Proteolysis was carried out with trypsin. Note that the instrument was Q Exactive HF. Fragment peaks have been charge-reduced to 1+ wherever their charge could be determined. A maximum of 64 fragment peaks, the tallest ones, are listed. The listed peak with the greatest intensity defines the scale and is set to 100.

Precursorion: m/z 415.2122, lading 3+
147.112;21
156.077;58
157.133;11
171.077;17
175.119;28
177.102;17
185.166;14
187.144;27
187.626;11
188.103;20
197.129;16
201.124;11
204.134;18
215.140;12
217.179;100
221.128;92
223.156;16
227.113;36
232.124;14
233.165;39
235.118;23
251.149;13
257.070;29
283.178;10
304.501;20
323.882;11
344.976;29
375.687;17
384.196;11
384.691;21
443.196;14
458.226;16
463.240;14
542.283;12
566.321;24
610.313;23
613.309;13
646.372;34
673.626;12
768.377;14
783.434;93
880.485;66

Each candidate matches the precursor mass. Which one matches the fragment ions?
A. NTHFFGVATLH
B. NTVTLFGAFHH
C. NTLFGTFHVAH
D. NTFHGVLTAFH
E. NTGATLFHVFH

(C)
The number of matched b and y ions is 2 for A, 1 for B, 8 for C, 1 for D and 1 for E.

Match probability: 99%
Peak labels: 156.08 = y1; 227.11 = y2; 463.24 = y4; 232.12 = y4^2; 610.31 = y5; 768.38 = y7; 384.69 = y7^2; 458.23 = y8^2; 375.69 = y7-H2O^2; 188.10 = a2